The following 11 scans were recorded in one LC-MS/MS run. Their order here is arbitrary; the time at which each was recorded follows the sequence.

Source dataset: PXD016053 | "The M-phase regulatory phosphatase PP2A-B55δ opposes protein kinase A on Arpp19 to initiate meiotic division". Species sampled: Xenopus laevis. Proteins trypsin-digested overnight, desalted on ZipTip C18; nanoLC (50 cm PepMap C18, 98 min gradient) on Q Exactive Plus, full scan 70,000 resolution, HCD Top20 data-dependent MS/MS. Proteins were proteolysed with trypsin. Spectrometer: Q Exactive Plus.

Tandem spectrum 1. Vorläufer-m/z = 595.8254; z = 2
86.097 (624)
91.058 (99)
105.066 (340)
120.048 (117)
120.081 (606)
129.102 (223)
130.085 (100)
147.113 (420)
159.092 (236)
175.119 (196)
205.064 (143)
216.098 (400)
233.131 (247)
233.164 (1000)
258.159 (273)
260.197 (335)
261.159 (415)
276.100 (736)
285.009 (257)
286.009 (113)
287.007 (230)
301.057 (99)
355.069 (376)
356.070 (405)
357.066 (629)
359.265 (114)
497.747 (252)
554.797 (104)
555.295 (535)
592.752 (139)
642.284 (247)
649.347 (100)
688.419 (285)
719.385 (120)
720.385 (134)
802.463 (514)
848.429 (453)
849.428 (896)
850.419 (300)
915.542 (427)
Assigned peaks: 147.113 (y1) | 260.197 (y2) | 359.265 (y3) | 688.419 (y6) | 802.463 (y7) | 915.542 (y8) | 276.100 (b3) | 129.102 (y1-H2O) | 130.085 (y1-NH3) | 86.097 (immonium L/I)
Suggested sequence: AGM[+15.9949]INTVEVLK
Confidence: 0.99
Competing matches: none
tR = 31.3 min

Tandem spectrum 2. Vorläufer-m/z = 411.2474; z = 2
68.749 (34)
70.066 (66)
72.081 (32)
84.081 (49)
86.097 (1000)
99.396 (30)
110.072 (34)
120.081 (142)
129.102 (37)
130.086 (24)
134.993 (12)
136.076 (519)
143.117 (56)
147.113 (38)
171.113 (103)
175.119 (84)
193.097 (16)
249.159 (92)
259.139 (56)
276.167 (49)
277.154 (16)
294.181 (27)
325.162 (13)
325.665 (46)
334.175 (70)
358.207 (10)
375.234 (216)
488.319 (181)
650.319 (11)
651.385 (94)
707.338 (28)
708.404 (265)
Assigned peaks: 175.119 (y1) | 276.167 (y2) | 375.234 (y3) | 488.319 (y4) | 651.385 (y5) | 708.404 (y6) | 171.113 (b2) | 334.175 (b3) | 259.139 (y2-NH3) | 358.207 (y3-NH3) | 143.117 (a2) | 249.159 (YI-CO internal) | 277.154 (YI internal) | 72.081 (immonium V) | 86.097 (immonium L/I) | 136.076 (immonium Y)
Suggested sequence: LGYIVTR
Confidence: 0.99
Competing matches: none
tR = 37.7 min

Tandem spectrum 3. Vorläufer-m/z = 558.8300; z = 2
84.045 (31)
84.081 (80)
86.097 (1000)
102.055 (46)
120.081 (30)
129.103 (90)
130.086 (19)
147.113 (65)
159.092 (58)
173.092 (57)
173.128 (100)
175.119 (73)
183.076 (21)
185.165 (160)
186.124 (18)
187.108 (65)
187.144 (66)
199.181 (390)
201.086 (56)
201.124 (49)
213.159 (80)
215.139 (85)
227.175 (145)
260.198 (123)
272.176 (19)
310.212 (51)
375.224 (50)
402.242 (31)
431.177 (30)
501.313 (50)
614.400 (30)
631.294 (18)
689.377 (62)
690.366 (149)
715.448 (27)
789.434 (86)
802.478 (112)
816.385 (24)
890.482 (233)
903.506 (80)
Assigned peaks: 147.113 (y1) | 260.198 (y2) | 375.224 (y3) | 690.366 (y6) | 789.434 (y7) | 890.482 (y8) | 227.175 (b2) | 129.103 (y1-H2O) | 130.086 (y1-NH3) | 310.212 (b3-H2O) | 199.181 (a2) | 173.128 (TV-CO internal) | 187.108 (VS internal) | 187.144 (LT-CO internal) | 201.124 (TV internal) | 215.139 (LT internal) | 431.177 (SVED internal) | 84.045 (immonium E-H2O) | 84.081 (immonium K-NH3) | 86.097 (immonium L/I) | 102.055 (immonium E)
Suggested sequence: ILTVSVEDIK
Confidence: 0.99
Competing matches: none
tR = 49.1 min

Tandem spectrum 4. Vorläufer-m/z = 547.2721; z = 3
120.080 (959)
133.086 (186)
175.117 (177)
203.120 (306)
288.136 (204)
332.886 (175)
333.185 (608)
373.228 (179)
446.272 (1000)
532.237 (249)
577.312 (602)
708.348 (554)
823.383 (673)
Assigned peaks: 175.117 (y1) | 333.185 (y3) | 446.272 (y4) | 577.312 (y5) | 708.348 (y6) | 823.383 (y7) | 288.136 (b3) | 203.120 (a2) | 532.237 (PTAFD internal) | 120.080 (immonium F)
Suggested sequence: MVGLPTAFDMMLTGR
Confidence: 0.99
Competing matches: none
tR = 74.8 min

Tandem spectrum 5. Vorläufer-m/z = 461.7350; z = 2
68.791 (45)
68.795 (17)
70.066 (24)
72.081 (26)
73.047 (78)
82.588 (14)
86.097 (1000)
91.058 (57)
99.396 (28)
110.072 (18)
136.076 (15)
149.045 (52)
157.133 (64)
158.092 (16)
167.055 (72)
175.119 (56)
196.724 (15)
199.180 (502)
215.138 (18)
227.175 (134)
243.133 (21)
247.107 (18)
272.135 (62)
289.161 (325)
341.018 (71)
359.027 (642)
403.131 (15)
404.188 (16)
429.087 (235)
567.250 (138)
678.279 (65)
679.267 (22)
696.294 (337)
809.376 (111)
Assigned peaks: 175.119 (y1) | 289.161 (y2) | 404.188 (y3) | 567.250 (y4) | 696.294 (y5) | 809.376 (y6) | 227.175 (b2) | 158.092 (y1-NH3) | 272.135 (y2-NH3) | 678.279 (y5-H2O) | 679.267 (y5-NH3) | 199.180 (a2) | 215.138 (LE-CO internal) | 243.133 (LE internal) | 86.097 (immonium L/I) | 136.076 (immonium Y)
Suggested sequence: LLEYDNR
Confidence: 0.99
Competing matches: none
tR = 21.8 min

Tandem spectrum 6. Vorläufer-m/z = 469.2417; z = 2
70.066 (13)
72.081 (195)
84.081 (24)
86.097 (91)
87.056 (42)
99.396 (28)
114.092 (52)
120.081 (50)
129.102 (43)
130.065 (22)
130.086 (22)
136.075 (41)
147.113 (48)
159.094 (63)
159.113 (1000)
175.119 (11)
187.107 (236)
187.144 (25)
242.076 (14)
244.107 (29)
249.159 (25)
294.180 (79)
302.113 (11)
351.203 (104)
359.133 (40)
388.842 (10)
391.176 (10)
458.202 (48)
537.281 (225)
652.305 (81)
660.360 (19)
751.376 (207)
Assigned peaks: 147.113 (y1) | 294.180 (y2) | 351.203 (y3) | 537.281 (y4) | 652.305 (y5) | 751.376 (y6) | 187.107 (b2) | 129.102 (y1-H2O) | 130.086 (y1-NH3) | 159.113 (a2) | 244.107 (WG internal) | 302.113 (DW internal) | 359.133 (DWG internal) | 391.176 (WGF internal) | 458.202 (VDWG internal) | 72.081 (immonium V) | 84.081 (immonium K-NH3) | 120.081 (immonium F) | 159.094 (immonium W)
Suggested sequence: SVVDWGFK
Confidence: 0.99
Competing matches: none
tR = 51.3 min

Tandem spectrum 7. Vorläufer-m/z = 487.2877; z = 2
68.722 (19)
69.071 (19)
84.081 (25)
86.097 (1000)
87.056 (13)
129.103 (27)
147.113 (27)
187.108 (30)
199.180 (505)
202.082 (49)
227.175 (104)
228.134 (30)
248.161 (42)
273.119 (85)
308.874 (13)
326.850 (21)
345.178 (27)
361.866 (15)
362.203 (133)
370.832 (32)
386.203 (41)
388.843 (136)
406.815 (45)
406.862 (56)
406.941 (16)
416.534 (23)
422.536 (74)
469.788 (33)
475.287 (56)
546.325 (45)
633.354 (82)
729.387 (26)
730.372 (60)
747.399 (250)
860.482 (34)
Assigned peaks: 147.113 (y1) | 248.161 (y2) | 362.203 (y3) | 475.287 (y4) | 546.325 (y5) | 633.354 (y6) | 747.399 (y7) | 860.482 (y8) | 227.175 (b2) | 129.103 (y1-H2O) | 345.178 (y3-NH3) | 729.387 (y7-H2O) | 730.372 (y7-NH3) | 199.180 (a2) | 202.082 (NS internal) | 228.134 (IN internal) | 273.119 (NSA internal) | 386.203 (INSA internal) | 84.081 (immonium K-NH3) | 86.097 (immonium L/I) | 87.056 (immonium N)
Suggested sequence: IINSAINTK
Confidence: 0.99
Competing matches: none
tR = 17.5 min

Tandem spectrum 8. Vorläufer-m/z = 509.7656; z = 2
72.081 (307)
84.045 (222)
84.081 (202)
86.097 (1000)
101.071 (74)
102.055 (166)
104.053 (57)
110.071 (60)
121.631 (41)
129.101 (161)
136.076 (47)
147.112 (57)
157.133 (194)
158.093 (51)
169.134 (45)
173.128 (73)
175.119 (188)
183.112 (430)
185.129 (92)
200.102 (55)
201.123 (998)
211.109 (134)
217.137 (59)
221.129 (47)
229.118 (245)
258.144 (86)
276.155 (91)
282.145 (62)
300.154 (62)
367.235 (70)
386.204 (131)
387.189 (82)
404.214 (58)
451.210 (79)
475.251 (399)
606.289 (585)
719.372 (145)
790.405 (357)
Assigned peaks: 147.112 (y1) | 276.155 (y2) | 404.214 (y3) | 475.251 (y4) | 606.289 (y5) | 719.372 (y6) | 790.405 (y7) | 229.118 (b2) | 300.154 (b3) | 129.101 (y1-H2O) | 258.144 (y2-H2O) | 386.204 (y3-H2O) | 387.189 (y3-NH3) | 211.109 (b2-H2O) | 282.145 (b3-H2O) | 102.055 (a1) | 201.123 (a2) | 157.133 (AL-CO internal) | 185.129 (AL internal) | 200.102 (AQ internal) | 72.081 (immonium V) | 84.045 (immonium E-H2O) | 84.081 (immonium K-NH3) | 86.097 (immonium L/I) | 101.071 (immonium Q) | 104.053 (immonium M)
Suggested sequence: EVALMAQEK
Confidence: 0.99
Competing matches: none
tR = 33.9 min

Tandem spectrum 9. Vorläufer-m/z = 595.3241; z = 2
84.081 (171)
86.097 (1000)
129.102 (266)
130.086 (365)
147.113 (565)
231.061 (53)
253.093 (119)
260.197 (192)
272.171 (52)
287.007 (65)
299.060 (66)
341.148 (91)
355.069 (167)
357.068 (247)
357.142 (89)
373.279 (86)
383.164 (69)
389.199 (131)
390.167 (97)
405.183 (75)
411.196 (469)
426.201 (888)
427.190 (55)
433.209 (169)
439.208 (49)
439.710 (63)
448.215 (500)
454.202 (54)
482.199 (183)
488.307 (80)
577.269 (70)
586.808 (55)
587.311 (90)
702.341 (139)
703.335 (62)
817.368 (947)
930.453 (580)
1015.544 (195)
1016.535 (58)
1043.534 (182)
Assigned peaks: 147.113 (y1) | 260.197 (y2) | 373.279 (y3) | 488.307 (y4) | 587.311 (b5) | 702.341 (b6) | 817.368 (b7) | 930.453 (b8) | 1043.534 (b9) | 129.102 (y1-H2O) | 130.086 (y1-NH3) | 1015.544 (a9) | 586.808 (parent-NH3²⁺) | 231.061 (DD internal) | 84.081 (immonium K-NH3) | 86.097 (immonium L/I)
Suggested sequence: RETTVDDLIK
Confidence: 0.99
Competing matches: none
tR = 27.3 min

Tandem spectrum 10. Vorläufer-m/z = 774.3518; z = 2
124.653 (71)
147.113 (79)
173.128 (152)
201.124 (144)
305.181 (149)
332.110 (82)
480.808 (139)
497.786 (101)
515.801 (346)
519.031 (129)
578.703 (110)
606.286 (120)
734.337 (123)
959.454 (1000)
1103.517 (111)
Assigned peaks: 147.113 (y1) | 305.181 (y3) | 606.286 (y5) | 734.337 (y6) | 959.454 (y8) | 1103.517 (y10) | 201.124 (b2) | 173.128 (a2) | 332.110 (SED internal)
Suggested sequence: LSEDGSPQQWDGTK
Confidence: 0.99
Competing matches: none
tR = 27.9 min

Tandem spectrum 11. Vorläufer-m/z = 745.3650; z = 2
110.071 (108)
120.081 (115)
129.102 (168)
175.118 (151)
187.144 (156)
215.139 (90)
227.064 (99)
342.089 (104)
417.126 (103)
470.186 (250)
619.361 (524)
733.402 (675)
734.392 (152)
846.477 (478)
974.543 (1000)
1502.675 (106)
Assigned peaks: 175.118 (y1) | 619.361 (y5) | 733.402 (y6) | 846.477 (y7) | 974.543 (y8) | 417.126 (b4) | 227.064 (b2-H2O) | 342.089 (b3-H2O)
Suggested sequence: EDDGVQINPAYIR
Confidence: 0.99
Competing matches: none
tR = 48.8 min